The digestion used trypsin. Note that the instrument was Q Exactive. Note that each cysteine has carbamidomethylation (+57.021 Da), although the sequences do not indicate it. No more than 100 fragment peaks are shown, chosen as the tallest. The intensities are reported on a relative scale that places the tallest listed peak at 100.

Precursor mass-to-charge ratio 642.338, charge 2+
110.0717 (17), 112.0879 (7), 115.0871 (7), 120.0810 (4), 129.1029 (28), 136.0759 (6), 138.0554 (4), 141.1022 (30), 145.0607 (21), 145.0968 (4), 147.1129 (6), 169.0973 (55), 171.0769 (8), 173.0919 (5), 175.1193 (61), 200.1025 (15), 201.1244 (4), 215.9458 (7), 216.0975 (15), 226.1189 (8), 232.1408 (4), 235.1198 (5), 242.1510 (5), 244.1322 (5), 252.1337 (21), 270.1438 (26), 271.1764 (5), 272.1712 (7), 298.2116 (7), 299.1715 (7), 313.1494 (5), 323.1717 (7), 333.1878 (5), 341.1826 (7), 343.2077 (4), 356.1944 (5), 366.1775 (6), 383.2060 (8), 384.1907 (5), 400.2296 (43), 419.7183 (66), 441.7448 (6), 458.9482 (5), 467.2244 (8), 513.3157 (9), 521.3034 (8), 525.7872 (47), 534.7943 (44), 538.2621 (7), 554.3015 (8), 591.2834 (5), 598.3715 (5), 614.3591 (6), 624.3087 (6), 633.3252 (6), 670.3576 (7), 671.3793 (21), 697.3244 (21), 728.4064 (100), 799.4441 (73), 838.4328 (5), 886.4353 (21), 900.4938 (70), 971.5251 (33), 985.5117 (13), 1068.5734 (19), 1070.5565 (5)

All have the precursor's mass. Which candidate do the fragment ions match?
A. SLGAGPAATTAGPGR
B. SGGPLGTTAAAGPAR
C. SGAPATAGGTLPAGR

The peptide is SGAPATAGGTLPAGR (C).

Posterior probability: 0.99
Assignments: immonium R-NH3 112.0879 | internal AP-CO 141.1022 | b2 145.0607 | internal AT-CO 145.0968 | internal AP 169.0973 | internal AT 173.0919 | y1 175.1193 | b3 216.0975 | internal GAP 226.1189 | y2 232.1408 | internal PAT-H2O 252.1337 | internal PAT 270.1438 | b4 313.1494 | internal APAT 341.1826 | y8-NH3^2+ 356.1944 | b5-H2O 366.1775 | y4-NH3 383.2060 | b5 384.1907 | y4 400.2296 | y10-H2O^2+ 441.7448 | b6-H2O 467.2244 | y5 513.3157 | y12-H2O^2+ 525.7872 | y12^2+ 534.7943 | b7-H2O 538.2621 | y6 614.3591 | parent-H2O^2+ 633.3252 | y7 671.3793 | y8 728.4064 | y9 799.4441 | y10 900.4938 | y11 971.5251 | y12 1068.5734